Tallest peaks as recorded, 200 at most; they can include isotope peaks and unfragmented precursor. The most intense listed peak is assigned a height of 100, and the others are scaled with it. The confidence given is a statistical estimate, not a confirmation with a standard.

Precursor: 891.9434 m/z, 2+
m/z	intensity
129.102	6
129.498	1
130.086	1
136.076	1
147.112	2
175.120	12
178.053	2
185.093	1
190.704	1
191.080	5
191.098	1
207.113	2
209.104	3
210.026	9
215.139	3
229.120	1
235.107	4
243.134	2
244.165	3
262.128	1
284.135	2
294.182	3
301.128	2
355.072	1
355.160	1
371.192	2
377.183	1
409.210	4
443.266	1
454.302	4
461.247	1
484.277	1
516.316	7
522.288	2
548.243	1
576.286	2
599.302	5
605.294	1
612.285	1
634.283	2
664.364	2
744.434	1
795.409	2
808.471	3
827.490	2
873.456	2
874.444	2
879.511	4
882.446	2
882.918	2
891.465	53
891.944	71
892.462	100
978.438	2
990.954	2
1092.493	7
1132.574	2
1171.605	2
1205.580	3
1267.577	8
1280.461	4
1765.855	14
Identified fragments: y1 at 175.120, y4 at 516.316, y6 at 744.434, y10 at 1171.605, b4 at 612.285, b10 at 1267.577, b10^2 at 634.283, parent^2 at 891.944, Imm-Y at 136.076
Match: RYYEGQQNIDLVER
Confidence: probable
Other candidates: nothing close
Elemental formula: C77H119N23O26
Error: +1.4 ppm
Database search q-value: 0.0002
Precursor neutral mass: 1781.872 Da

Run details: The specimen is from Streptomyces rimosus subsp. rimosus. Sample conditions: material: cells. Enzyme: trypsin. MS used: Q Exactive HF. Where isotope peaks gave a fragment's charge, it was converted to its singly charged m/z.